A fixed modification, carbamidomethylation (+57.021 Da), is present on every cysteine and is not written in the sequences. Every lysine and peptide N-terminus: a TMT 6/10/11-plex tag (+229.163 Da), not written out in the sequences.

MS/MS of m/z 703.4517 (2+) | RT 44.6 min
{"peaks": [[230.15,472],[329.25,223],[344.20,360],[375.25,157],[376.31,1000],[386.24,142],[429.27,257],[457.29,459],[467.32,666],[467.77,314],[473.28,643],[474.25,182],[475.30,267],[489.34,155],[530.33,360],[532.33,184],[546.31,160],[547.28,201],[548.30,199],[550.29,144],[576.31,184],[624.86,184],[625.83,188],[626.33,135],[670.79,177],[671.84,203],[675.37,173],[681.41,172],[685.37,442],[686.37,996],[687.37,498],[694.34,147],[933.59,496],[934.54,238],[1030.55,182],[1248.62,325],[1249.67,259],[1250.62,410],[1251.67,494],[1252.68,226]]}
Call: GADKTVK (prob. 0.98)
Elemental formula: C54[13C]12H115N12[15N]3O17
Error: -1.5 ppm
Backbone bonds with an ion: 4 of 6
Residues whose order the peaks leave open: G1-D3
Marked peaks: y(1) (376.31); y(2)-H2O (457.29); y(4) 2+ (467.32); b(3) (473.28); b(3) iso1 (474.25); y(2) (475.30); y(3) (576.31); prec-H2O 2+ (694.34); y(4) (933.59); y(4) iso1 (934.54); b(6) (1030.55)

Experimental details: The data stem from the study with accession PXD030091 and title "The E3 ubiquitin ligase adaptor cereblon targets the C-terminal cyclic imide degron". Species listed for the study: Homo sapiens and Bos taurus. Sample conditions: strain: HEK293T; material: cells. Protease: trypsin. Peptides were fragmented with CID and the spectra were recorded on Orbitrap Fusion Lumos. Fragment tolerance: 0.5 m/z.